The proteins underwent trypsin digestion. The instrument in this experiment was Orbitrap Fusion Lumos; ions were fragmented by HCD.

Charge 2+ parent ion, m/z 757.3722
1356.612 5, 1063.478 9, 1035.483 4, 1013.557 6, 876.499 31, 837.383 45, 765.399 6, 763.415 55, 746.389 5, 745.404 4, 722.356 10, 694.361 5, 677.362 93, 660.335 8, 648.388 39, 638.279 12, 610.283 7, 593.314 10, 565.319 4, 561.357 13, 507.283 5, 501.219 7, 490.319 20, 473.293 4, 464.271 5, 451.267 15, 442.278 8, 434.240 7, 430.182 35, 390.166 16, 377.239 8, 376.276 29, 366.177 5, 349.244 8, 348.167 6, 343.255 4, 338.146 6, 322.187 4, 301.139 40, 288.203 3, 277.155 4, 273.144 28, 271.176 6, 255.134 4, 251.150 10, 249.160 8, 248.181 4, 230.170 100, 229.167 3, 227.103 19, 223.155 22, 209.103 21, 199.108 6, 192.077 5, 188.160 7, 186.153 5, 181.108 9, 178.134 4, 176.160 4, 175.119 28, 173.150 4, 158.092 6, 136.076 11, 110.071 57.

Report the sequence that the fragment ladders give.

The precursor appears at m/z 757.3722 with charge 2+; its neutral mass is 1512.730 Da.

With water plus a proton (19.018) as the starting point, the y ladder from the C-terminus reads:
y1 175.119: +156.101 = R
y2 288.203: +113.084 = L/I
y3 451.267: +163.064 = Y
y5 677.362: +226.095 = a mass that would fit E + P
What remains between the final y ion and the whole peptide (MH+)? 836.38 = a gap, not read here

The b ladder begins at 1.007 (a proton) and is read from the N-terminus:
b1 377.239: +376.232 = F with the terminal +229.16
b2 464.271: +87.032 = S
b3 593.314: +129.043 = E
b4 722.356: +129.042 = E
b5 837.383: +115.027 = D
b7 1063.478: +226.095 = a mass that would fit E + P
Gap from the last b ion to MH+ - H2O: 432.25 = a gap, not read here

Putting the steps together: [+229.1629]-FSEED[gap 226.095]YLR. This is not a full sequence. Any L could be I.

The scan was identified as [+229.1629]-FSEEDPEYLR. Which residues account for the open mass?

226.095: PE, 226.095 by calculation
The whole peptide comes to 1512.730 Da, against 1512.730 measured.

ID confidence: 99%
Ions assigned: 136.076 imm. Y | 158.092 y1-NH3 | 175.119 y1 | 230.170 intact tag | 271.176 y2-NH3 | 288.203 y2 | 349.244 a1 | 377.239 b1 | 390.166 internal-PEY | 434.240 y3-NH3 | 451.267 y3 | 464.271 b2 | 565.319 a3 | 593.314 b3 | 660.335 y5-NH3 | 677.362 y5 | 694.361 a4 | 722.356 b4 | 837.383 b5 | 1035.483 a7 | 1063.478 b7